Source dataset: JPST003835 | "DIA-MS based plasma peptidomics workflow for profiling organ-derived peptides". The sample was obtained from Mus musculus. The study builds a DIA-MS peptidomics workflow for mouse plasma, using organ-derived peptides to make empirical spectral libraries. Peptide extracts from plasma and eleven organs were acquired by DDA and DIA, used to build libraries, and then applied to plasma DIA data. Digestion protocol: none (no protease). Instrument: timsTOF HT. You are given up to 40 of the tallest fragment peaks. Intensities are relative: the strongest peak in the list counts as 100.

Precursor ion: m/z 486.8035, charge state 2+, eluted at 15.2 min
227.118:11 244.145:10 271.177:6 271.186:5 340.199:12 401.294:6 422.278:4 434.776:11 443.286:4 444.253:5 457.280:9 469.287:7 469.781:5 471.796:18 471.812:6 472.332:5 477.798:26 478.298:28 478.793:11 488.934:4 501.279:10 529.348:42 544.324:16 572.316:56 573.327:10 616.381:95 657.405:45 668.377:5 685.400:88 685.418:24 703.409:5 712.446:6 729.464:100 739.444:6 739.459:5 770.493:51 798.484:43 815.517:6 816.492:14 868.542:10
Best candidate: SRLSGALLR
Conf.: confident, 99%
Lower-ranked matches: nothing close
Elemental formula: C41H77N15O12; Theoretical neutral mass: 971.5876 Da; Precursor error: +5.0 ppm; Matched intensity: 83%; Cleavages seen: 8 of 8; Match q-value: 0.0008; Protein match: Hydroxyproline dehydrogenase (Prodh2, Q8VCZ9); Measured neutral mass: 971.592 Da
Labelled peaks: 227.118 b2-NH3 | 244.145 b2 | 271.177 y2-NH3 | 340.199 b3-NH3 | 401.294 y3 | 434.776 y8-NH3²⁺ | 443.286 y8²⁺ | 444.253 b4 | 472.332 y4 | 477.798 precursor-H2O²⁺ | 478.298 precursor-H2O²⁺ isotope | 501.279 b5 | 529.348 y5 | 544.324 a6 | 572.316 b6 | 616.381 y6 | 657.405 a7 | 668.377 b7-NH3 | 685.400 b7 | 712.446 y7-NH3 | 729.464 y7 | 770.493 a8 | 798.484 b8 | 868.542 y8-NH3